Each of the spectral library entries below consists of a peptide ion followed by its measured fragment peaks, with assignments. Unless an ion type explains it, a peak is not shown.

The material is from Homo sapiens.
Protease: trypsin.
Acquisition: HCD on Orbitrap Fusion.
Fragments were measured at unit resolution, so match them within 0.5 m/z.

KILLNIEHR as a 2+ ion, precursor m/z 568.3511
175.10;465 = y1
242.26;220 = b2
312.17;269 = y2
448.02;164 = y7²⁺
668.37;408 = y5
669.34;127 = y5 isotope
781.42;392 = y6
782.40;247 = y6 isotope
894.50;1000 = y7
895.50;568 = y7 isotope
1007.57;290 = y8
1008.57;205 = y8 isotope
Conf.: 0.99

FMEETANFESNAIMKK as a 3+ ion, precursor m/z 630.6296
120.16;464 = immonium F
129.14;310 = y1-H2O
147.13;152 = y1
251.12;1000 = a2
279.20;178 = b2
406.26;245 = y3
591.48;165 = y10²⁺
677.49;223 = y12²⁺ or b12-H2O²⁺
791.51;282 = y7
797.62;267 = y14-H2O²⁺
806.62;439 = y14²⁺
872.62;186 = b15²⁺
920.52;253 = y8
1067.57;223 = y9
1181.64;195 = y10
Conf.: 0.99

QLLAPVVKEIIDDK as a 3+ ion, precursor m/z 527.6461
129.14;589 = y1-H2O
147.11;280 = y1
214.15;306 = a2
224.15;175 = b2-H2O
262.11;822 = y2
338.22;338 = b3-NH3
377.14;137 = y3
386.06;132 = y10³⁺
408.30;307 = b4-H2O
480.55;141 = y8²⁺
490.25;192 = y4
521.99;451 = precursor-H2O³⁺
578.50;1000 = y10²⁺
604.43;331 = b6-H2O
605.43;151 = b6-H2O isotope
614.10;451 = y11²⁺
670.60;156 = y12²⁺
703.42;170 = b7-H2O
732.44;289 = y6
860.50;305 = y7
861.53;144 = y7 isotope
959.54;242 = y8
960.52;150 = y8 isotope
Conf.: 0.99

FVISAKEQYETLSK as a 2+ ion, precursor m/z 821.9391
129.12;563 = y1-H2O
136.07;817 = immonium Y
147.14;416 = y1
219.20;693 = a2
234.17;397 = y2
247.17;930 = b2
347.35;238 = y3
448.29;226 = y4
642.47;333 = y11²⁺
646.40;961 = b6
647.44;323 = b6 isotope
699.02;1000 = y12²⁺
740.56;371 = y6
812.74;236 = precursor-H2O²⁺
997.51;482 = y8
998.46;258 = y8 isotope
1125.59;381 = y9
1196.62;275 = y10
1283.61;531 = y11
1284.59;334 = y11 isotope
1396.70;302 = y12
1397.65;236 = y12 isotope
Conf.: 0.99